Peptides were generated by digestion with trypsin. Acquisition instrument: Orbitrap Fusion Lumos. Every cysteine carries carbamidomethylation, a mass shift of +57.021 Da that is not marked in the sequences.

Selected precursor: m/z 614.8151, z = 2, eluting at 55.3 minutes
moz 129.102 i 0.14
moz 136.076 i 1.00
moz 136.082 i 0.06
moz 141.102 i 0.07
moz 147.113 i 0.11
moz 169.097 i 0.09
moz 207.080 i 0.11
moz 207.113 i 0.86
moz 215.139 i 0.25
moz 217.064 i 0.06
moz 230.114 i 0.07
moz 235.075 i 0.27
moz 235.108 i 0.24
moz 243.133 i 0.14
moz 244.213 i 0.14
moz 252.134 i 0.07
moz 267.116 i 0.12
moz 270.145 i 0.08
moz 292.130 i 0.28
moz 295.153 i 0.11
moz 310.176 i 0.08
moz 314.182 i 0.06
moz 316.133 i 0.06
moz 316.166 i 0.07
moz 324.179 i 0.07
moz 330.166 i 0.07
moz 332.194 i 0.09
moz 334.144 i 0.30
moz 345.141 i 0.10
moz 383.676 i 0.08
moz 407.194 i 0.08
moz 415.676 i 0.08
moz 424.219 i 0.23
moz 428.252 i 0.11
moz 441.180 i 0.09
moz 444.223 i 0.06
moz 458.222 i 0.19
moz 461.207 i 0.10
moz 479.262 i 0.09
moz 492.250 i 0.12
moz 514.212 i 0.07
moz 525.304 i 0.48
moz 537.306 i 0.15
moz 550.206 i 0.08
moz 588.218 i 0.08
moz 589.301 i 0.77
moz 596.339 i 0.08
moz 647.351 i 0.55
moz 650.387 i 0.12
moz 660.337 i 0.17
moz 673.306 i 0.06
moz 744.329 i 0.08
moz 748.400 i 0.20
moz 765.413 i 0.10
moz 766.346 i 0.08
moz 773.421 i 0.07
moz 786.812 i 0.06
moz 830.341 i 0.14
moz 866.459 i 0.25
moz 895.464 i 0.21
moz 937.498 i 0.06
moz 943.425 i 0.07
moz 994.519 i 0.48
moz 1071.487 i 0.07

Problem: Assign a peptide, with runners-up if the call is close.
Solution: AYGATDIINYK, firm, 99%

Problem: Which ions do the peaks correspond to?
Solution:
m/z 129.102: y1-H2O
m/z 136.076: Y immonium
m/z 147.113: y1
m/z 207.113: a2
m/z 230.114: int. GAT
m/z 235.108: b2
m/z 292.130: b3
m/z 310.176: y2
m/z 330.166: int. TDI
m/z 345.141: int. GATD
m/z 407.194: y3-NH3
m/z 424.219: y3
m/z 537.306: y4
m/z 650.387: y5
m/z 765.413: y6
m/z 866.459: y7
m/z 937.498: y8
m/z 994.519: y9
Further peaks fit a co-eluting peptide: M(ox)SVFTPAFQGK (2+), giving b2 235.075, y3 332.194, b3 334.144, y4 479.262, y6 647.351, y7 748.400, y8 895.464